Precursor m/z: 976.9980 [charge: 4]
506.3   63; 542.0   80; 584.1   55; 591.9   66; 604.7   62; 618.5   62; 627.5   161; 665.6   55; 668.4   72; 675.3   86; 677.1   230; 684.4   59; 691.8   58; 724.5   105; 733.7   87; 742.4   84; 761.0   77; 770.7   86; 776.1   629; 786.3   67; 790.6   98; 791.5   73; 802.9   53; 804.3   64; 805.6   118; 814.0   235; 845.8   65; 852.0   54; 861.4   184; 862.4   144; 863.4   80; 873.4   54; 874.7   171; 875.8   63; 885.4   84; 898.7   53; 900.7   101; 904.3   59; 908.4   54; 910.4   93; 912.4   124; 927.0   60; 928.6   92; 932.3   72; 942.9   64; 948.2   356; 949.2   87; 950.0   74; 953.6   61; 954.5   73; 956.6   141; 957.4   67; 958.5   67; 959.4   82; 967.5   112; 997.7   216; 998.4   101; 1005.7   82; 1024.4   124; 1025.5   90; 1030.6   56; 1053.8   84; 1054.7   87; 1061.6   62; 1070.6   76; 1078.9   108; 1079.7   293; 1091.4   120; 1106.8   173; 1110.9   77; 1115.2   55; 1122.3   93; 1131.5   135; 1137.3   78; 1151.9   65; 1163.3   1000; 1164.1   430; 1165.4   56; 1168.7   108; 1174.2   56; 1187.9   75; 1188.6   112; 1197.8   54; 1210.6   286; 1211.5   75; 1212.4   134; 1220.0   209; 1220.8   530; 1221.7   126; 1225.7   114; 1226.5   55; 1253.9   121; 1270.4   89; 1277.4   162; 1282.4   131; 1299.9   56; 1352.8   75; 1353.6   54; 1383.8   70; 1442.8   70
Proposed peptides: {"ELPDEDKIELAVINPAYVM(+15.99)GPVIN(+0.98)GSMSTSSEVVKR": 0.40, "ELPDEDKIELAVIN(+0.98)PAYVM(+15.99)GPVINGSMSTSSEVVKR": 0.20, "ELPDEDKIELAVINPAYVM(+15.99)GPVINGSMSTSSEVVKR selected as M+1": 0.20}
Ions assigned for the first candidate:
b5 584.1
b11++ 627.5
b12++ 677.1
b13++ 733.7
y22+++ 776.1
b14++ 790.6
y18++ 948.2
y19++ 998.4
b18++ 1005.7
y21++ 1115.2
y22++ 1163.3
y11 1210.6
y11 isotope 1211.5
y23++ 1220.8
a11 1225.7
y24++ 1277.4
b12 1352.8

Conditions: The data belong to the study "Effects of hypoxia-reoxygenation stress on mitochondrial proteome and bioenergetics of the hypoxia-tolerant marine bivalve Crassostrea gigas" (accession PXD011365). The sample material stems from Magallana gigas. Conditions of this sample: material: gill mitochondria; extract: phosphoprotein-enriched mitochondrial proteins. Digestion: trypsin. MS2 resolution: low (0.5 m/z tolerance).